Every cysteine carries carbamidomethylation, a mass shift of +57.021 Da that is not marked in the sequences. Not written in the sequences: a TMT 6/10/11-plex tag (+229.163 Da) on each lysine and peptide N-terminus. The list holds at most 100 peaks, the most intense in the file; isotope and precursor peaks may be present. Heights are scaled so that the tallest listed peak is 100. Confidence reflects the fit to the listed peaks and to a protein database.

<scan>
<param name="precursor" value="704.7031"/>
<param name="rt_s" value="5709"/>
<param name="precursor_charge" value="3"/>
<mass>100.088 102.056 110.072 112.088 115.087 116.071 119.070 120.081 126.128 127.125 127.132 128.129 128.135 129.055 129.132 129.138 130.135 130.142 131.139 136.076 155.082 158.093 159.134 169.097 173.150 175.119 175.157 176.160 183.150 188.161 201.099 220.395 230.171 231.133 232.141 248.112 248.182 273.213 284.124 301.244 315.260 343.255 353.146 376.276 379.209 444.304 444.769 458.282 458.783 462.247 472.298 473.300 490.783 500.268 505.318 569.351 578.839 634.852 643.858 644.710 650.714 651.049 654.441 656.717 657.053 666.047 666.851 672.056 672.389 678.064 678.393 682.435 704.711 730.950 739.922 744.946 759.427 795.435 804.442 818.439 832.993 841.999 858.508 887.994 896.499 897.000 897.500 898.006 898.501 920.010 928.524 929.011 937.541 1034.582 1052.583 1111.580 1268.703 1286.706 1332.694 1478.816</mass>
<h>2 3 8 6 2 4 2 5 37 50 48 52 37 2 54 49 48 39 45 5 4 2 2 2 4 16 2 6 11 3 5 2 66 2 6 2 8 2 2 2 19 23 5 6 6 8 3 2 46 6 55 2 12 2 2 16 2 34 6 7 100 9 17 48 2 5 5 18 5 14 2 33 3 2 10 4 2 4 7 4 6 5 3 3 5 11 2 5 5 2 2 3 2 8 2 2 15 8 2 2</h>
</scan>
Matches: {"IEPIPGES[+79.9663]PKM[+15.9949]FGR": "99%"}
Calculated mass: 2111.0892 Da
Matched intensity: 64%
Organism: Mus musculus
Precursor neutral mass: 2111.087 Da
Ion assignments: y1 (175.12), y2 (232.14), y3 (379.21), y6++ (490.78), b1 (343.26), b2 (472.30), b3 (569.35), b4 (682.44), y1-NH3 (158.09), y4-CH4SO (462.25), y6-CH4SO++ (458.78), y10-H3PO4 (1332.69), y10-H3PO4++ (666.85), b8-H3PO4 (1034.58), b10-H3PO4++ (744.95), a1 (315.26), a2 (444.30), a4 (654.44), int(PGE) (284.12), immonium E (102.06), immonium R-NH3 (112.09), immonium F (120.08), cleaved tag (230.17), tag reporter (126.13), tag reporter (127.13), tag reporter (127.13), tag reporter (128.13), tag reporter (128.14), tag reporter (129.13), tag reporter (129.14), tag reporter (130.14), tag reporter (130.14), tag reporter (131.14), b2 iso1 (473.30)

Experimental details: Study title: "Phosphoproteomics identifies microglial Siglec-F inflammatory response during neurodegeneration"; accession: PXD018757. The material is from Mus musculus. Proteolysis: trypsin. These are HCD spectra.